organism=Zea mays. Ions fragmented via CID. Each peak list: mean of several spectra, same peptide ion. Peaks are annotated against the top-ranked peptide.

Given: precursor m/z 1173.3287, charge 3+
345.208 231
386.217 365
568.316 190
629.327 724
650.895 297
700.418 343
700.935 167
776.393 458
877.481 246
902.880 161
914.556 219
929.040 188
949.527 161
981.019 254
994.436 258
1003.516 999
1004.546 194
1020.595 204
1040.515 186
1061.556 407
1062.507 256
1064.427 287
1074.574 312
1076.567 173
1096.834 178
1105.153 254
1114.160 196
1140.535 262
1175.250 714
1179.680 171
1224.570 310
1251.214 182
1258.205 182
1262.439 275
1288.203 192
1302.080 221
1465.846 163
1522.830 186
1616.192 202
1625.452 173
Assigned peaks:
| m/z | ion |
|---|---|
| 629.327 | y6 |
| 776.393 | y7 |
| 1003.516 | y10 |
| 1258.205 | b25 2+ |
| 1105.153 | b22-NH3 2+ |
Candidate: KGHVVVVALPNLAVYPVVSLGIMSAGAVFSGVNPR
How sure: 60%
Lower-ranked matches: something else [40%]